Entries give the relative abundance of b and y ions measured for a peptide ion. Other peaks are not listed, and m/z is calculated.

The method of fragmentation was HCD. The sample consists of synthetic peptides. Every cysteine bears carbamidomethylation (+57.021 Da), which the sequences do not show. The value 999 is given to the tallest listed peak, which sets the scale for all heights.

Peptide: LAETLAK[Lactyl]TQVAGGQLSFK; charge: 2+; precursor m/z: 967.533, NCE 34
	147.113/435 "y1"
	185.128/789 "b2"
	294.181/395 "y2"
	314.171/364 "b3"
	381.213/831 "y3"
	415.219/572 "b4"
	494.297/341 "y4"
	528.303/195 "b5"
	679.377/234 "y6"
	736.399/665 "y7"
	807.436/999 "y8"
	906.504/276 "y9"
	1034.563/375 "y10"
	1135.611/500 "y11"
	1335.727/184 "y12"

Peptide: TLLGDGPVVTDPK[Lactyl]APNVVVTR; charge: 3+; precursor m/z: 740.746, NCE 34
	175.119/63 "y1"
	215.139/169 "b2"
	276.167/38 "y2"
	328.223/24 "b3"
	375.235/95 "y3"
	385.245/11 "b4"
	392.737/134 "y7^2+"
	428.256/20 "y8^2+"
	474.303/127 "y4"
	500.271/28 "b5"
	528.314/5 "y9^2+"
	557.293/33 "b6"
	573.372/89 "y5"
	576.840/257 "y10^2+"
	634.354/9 "y11^2+"
	654.346/16 "b7"
	683.367/9 "b13^2+"
	687.415/115 "y6"
	753.414/88 "b8"
	784.468/999 "y7"
	852.483/62 "b9"
	855.505/483 "y8"
	953.530/19 "b10"
	1055.621/77 "y9"
	1068.557/75 "b11"
	1152.674/348 "y10"
	1165.610/10 "b12"
	1267.700/46 "y11"
	1365.726/4 "b13"
	1368.748/53 "y12"
	1436.763/5 "b14"
	1467.817/20 "y13"

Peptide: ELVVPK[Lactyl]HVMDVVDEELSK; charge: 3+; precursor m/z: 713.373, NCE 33
	147.113/224 "y1"
	234.145/301 "y2"
	243.134/779 "b2"
	342.202/288 "b3"
	347.229/241 "y3"
	410.208/27 "y7^2+"
	441.271/29 "b4"
	476.271/152 "y4"
	605.314/201 "y5"
	700.840/250 "y12^2+"
	720.341/248 "y6"
	800.898/115 "y13^2+"
	819.409/248 "y7"
	849.424/999 "y14^2+"
	898.959/200 "y15^2+"
	918.478/137 "y8"
	1033.505/192 "y9"
	1164.545/448 "y10"
	1263.614/296 "y11"
	1400.673/370 "y12"
	1600.789/33 "y13"
	1697.841/40 "y14"

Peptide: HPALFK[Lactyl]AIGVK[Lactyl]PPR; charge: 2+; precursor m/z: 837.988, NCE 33
	175.119/79 "y1"
	235.119/999 "b2"
	306.156/93 "b3"
	369.224/350 "y3"
	419.235/75 "b7^2+"
	419.240/75 "b4"
	566.309/60 "b5"
	569.341/141 "y4"
	668.409/64 "y5"
	725.430/470 "y6"
	766.425/57 "b6"
	769.459/59 "y13^2+"
	837.462/75 "b7"
	838.515/415 "y7"
	909.552/521 "y8"
	1106.636/28 "b10"
	1109.668/376 "y9"
	1256.736/418 "y10"
	1306.752/60 "b11"
	1369.820/677 "y11"
	1440.857/799 "y12"
	1537.910/353 "y13"

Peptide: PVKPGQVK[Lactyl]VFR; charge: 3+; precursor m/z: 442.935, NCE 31
	175.119/99 "y1"
	197.128/999 "b2"
	211.132/15 "y3^2+"
	240.152/22 "b5^2+"
	311.190/18 "y4^2+"
	322.187/54 "y2"
	325.223/61 "b3"
	353.716/13 "b7^2+"
	360.724/20 "y5^2+"
	421.256/96 "y3"
	453.264/13 "y7^2+"
	453.774/14 "b8^2+"
	479.298/22 "b5"
	501.790/53 "y8^2+"
	565.838/71 "y9^2+"
	621.372/140 "y4"
	706.425/3 "b7"
	720.440/53 "y5"
	848.499/15 "y6"
	905.520/30 "y7"
	1002.573/81 "y8"

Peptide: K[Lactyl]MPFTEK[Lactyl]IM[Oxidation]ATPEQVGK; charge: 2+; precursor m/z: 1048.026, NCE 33
	147.113/313 "y1"
	204.134/374 "y2"
	303.203/255 "y3"
	332.164/220 "b2"
	429.217/136 "b3"
	431.261/151 "y4"
	657.357/999 "y6"
	677.333/63 "b5"
	758.404/229 "y7"
	829.441/210 "y8"
	976.477/245 "y9"
	1006.491/82 "b7"
	1089.561/138 "y10"
	1289.677/98 "y11"
	1337.648/70 "b10"
	1519.767/66 "y13"

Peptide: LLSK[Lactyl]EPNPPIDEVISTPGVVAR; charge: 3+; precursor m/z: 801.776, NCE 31
	175.119/626 "y1"
	227.175/839 "b2"
	299.687/82 "y6^2+"
	314.207/271 "b3"
	322.187/49 "b5^2+"
	345.224/29 "y3"
	427.735/130 "b7^2+"
	476.261/25 "b8^2+"
	501.314/34 "y5"
	564.325/101 "y11^2+"
	581.329/70 "b10^2+"
	598.367/979 "y6"
	621.838/144 "y12^2+"
	643.366/565 "b5"
	699.415/205 "y7"
	703.364/136 "b12^2+"
	775.433/453 "y15^2+"
	786.447/999 "y8"
	809.440/49 "b14^2+"
	832.454/63 "y16^2+"
	854.462/479 "b7"
	899.531/497 "y9"
	945.502/25 "y18^2+"
	951.515/117 "b8"
	980.517/52 "b18^2+"
	998.599/38 "y10"
	1045.560/967 "y19^2+"
	1048.567/216 "b9"
	1127.642/108 "y11"
	1161.651/161 "b10"
	1405.721/59 "b12"
	1452.806/22 "y14"
	1504.789/87 "b13"

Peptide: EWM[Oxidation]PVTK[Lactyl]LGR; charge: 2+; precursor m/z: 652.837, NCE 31
	175.119/94 "y1"
	232.140/59 "y2"
	316.129/124 "b2"
	345.224/72 "y3"
	421.758/69 "y7^2+"
	463.165/62 "b3"
	495.276/75 "y8^2+"
	545.341/61 "y4"
	560.217/2 "b4"
	588.316/10 "y9^2+"
	646.388/203 "y5"
	745.457/59 "y6"
	760.333/1 "b6"
	842.509/999 "y7"
	960.450/5 "b7"
	989.545/62 "y8"